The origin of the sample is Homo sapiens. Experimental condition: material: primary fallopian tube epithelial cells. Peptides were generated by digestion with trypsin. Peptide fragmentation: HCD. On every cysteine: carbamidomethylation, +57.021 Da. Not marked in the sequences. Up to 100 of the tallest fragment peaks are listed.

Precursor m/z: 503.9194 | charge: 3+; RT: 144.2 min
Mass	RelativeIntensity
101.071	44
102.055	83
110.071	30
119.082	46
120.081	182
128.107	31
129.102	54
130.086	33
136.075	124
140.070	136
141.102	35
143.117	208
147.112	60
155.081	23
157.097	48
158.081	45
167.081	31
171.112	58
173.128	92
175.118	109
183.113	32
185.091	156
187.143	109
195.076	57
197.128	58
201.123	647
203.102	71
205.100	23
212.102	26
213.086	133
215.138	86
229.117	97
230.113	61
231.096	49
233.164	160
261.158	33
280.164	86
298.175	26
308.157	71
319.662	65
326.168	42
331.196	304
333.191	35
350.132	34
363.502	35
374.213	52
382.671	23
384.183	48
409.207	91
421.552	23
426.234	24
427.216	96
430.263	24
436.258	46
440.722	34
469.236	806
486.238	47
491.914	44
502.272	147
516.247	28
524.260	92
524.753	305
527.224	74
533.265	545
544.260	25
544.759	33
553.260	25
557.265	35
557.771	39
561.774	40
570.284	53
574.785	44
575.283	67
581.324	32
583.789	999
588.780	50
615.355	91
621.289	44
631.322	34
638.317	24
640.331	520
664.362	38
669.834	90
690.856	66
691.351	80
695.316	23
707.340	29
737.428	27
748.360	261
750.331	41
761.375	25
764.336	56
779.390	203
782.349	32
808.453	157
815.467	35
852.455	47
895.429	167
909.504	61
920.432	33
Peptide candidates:
* ETLTQGLEFCRR, high, 99%
Chemical formula: C63H104N20O21S
Organism: Homo sapiens
Residues the ladder does not order: F9-R11
Marked peaks: 583.789 (y9 2+), 469.236 (y7 2+), 533.265 (y8 2+), 640.331 (y10 2+), 524.753 (y8-NH3 2+), 143.117 (int. GL-CO), 120.081 (immonium F), 213.086 (b2-H2O), 175.118 (y1), 187.143 (int. TL-CO), 427.216 (b4-H2O), 524.260 (y8-H2O 2+), 215.138 (int. TL), 102.055 (a1), 203.102 (a2), 690.856 (y11 2+), 319.662 (y4 2+), 230.113 (int. TQ), 171.112 (int. GL), 197.128 (int. TL-H2O), 231.096 (b2), 384.183 (y5 2+), 574.785 (y9-H2O 2+), 621.289 (y4-NH3), 101.071 (immonium Q), 326.168 (b3-H2O), 750.331 (y5-NH3), 631.322 (y10-H2O 2+), 440.722 (y6 2+), 920.432 (y7-NH3), 212.102 (int. TQ-H2O), 638.317 (y4)